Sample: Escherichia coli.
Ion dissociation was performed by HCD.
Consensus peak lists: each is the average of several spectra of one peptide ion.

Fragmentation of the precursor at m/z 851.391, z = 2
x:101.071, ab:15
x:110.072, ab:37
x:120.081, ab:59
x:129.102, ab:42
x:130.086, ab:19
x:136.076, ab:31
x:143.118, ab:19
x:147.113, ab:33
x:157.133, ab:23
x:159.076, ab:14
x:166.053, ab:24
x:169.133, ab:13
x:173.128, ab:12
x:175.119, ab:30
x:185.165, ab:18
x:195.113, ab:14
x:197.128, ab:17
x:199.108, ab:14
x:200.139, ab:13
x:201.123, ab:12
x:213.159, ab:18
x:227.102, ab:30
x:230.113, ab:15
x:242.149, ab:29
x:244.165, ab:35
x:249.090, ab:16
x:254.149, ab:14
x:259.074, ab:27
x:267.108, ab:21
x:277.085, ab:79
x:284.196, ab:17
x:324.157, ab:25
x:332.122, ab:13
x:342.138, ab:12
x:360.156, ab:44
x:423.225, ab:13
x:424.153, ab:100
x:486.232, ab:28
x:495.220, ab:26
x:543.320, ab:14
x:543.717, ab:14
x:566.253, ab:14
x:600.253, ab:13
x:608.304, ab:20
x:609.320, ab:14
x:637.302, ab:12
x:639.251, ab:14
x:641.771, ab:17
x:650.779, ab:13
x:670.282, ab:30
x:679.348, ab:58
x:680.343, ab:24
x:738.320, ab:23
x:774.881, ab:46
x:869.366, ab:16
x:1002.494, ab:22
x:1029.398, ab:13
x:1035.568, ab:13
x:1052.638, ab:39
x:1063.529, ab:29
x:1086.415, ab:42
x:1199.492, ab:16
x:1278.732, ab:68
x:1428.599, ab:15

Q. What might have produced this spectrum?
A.
- DSHPMAVMC[+57.0215]GITGALAA 0.99

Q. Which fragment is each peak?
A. 110.072 [H immonium] | 543.717 [b10++] | 600.253 [b11++] | 639.251 [b6] | 641.771 [b12-H2O++] | 650.779 [b12++] | 670.282 [b13-H2O++] | 738.320 [b7] | 869.366 [b8] | 1029.398 [b9] | 1063.529 [y11] | 1086.415 [b10] | 1199.492 [b11] | 1428.599 [b14]

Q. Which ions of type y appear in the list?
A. y11.

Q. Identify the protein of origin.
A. Citrate synthase (gltA, P0ABH7), residues 128 to 144.